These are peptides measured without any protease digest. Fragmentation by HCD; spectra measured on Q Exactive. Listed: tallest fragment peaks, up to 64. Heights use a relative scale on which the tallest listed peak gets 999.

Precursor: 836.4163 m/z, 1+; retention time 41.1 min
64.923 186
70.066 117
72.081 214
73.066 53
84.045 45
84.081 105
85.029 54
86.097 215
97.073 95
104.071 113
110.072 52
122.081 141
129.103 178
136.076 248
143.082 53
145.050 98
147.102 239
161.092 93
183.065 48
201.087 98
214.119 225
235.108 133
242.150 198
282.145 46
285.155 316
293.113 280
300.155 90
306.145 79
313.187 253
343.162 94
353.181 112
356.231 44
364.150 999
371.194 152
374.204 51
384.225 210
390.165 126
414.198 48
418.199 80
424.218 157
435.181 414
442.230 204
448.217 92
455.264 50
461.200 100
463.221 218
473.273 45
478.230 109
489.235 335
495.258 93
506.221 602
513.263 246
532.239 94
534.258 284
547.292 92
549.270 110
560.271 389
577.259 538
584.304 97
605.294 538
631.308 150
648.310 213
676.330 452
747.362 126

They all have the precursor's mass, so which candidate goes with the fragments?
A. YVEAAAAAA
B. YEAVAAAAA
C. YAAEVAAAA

Final answer: B, YEAVAAAAA. Number of matched b and y ions: 7 for A, 10 for B and 8 for C.

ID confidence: confident
Annotated peaks: y2 (161.092), y5 (374.204), y6 (473.273), b2 (293.113), b3 (364.150), b4 (463.221), b5 (534.258), b6 (605.294), b7 (676.330), b8 (747.362), y2-H2O (143.082), y3-H2O (214.119), y4-H2O (285.155), int AVA (242.150), int EAV-H2O (282.145), int EAV (300.155), int AVAA (313.187), int EAVA (371.194), immonium V (72.081), immonium E-H2O (84.045), immonium Y (136.076)